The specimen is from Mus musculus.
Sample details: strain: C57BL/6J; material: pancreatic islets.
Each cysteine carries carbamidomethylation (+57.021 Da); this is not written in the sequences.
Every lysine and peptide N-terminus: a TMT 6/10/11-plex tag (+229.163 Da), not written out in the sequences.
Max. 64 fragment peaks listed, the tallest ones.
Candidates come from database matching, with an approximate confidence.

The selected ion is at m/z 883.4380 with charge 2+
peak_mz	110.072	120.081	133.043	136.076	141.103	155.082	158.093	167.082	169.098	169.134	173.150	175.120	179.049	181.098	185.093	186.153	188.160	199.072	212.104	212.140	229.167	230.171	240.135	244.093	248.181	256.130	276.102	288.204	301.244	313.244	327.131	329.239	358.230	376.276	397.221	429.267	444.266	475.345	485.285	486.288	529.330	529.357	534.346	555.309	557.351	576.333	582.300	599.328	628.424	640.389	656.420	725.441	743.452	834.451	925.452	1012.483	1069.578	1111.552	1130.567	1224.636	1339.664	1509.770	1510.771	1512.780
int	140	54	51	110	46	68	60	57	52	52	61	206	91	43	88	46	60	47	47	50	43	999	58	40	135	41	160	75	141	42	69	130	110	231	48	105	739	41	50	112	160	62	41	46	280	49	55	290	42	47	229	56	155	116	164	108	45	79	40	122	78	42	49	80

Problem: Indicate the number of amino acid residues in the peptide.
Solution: The peptide is 15 residues long.

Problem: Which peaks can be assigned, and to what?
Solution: 175.120 -> y1; 288.204 -> y2; 329.239 -> b1; 444.266 -> b2; 557.351 -> b3; 656.420 -> b4; 743.452 -> b5; 1069.578 -> b9; 158.093 -> y1-NH3; 485.285 -> y5-H3PO4; 599.328 -> y6-H3PO4; 925.452 -> y10-H3PO4; 1012.483 -> y11-H3PO4; 1111.552 -> y12-H3PO4; 1224.636 -> y13-H3PO4; 1339.664 -> y14-H3PO4; 725.441 -> b5-H2O; 301.244 -> a1; 529.357 -> a3; 628.424 -> a4; 834.451 -> p-H3PO4(2+); 155.082 -> internal-PG; 167.082 -> internal-SP-H2O; 185.093 -> internal-SP; 212.104 -> internal-PGG; 327.131 -> internal-PGGD; 230.171 -> intact tag

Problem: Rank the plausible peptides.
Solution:
1) VDIVSPGGDNAGS[+79.9663]LR (prob. 0.99)

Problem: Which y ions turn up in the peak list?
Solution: y1 and y2.

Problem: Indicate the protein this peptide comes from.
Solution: G protein-regulated inducer of neurite outgrowth 1 (Gprin1, Q3UNH4), residues 178 to 192.